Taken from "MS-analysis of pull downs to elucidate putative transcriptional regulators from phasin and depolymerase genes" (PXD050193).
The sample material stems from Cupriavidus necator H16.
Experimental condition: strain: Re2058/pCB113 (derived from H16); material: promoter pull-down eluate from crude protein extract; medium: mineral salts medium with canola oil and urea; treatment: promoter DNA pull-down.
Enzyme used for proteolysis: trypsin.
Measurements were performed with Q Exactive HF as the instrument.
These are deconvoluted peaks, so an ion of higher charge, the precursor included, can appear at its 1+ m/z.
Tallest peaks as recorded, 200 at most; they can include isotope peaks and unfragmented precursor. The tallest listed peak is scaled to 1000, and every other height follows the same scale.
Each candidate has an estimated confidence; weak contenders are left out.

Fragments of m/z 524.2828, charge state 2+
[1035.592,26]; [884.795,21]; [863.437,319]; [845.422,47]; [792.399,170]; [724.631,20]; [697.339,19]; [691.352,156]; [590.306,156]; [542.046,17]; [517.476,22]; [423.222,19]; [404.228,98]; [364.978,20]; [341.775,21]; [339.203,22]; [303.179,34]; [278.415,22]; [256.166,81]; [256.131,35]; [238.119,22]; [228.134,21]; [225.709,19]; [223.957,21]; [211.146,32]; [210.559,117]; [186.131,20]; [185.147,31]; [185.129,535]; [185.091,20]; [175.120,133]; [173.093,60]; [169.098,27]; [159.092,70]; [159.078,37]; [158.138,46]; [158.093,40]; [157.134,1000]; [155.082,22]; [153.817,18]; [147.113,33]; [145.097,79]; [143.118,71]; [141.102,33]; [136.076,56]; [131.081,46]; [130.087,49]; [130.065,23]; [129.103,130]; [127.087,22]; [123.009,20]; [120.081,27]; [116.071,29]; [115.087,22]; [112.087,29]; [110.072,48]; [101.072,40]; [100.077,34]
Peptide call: ALATTWTQR
Assignment confidence: firm
PTMs: none | Formula: C46H74N14O14 | Calculated monoisotopic mass: 1046.5509 Da | Share of listed intensity explained: 72% | Bonds covered: 7 of 8 | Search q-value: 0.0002 | Order taken from the database: A1-L2
Peak annotations:
157.134,a(2)
185.129,b(2)
863.437,y(7)
792.399,y(6)
691.352,y(5)
590.306,y(4)
175.120,y(1)
404.228,y(3)
256.166,b(3)
145.097,internal AT-CO
159.092,imm W
173.093,internal AT
845.422,y(7)-H2O
158.138,a(2) isotope
101.072,imm Q
158.093,y(1)-NH3
303.179,y(2)
112.087,imm R-NH3
155.082,internal AT-H2O
339.203,b(4)-H2O
186.131,b(2) isotope
423.222,y(7)-H2O++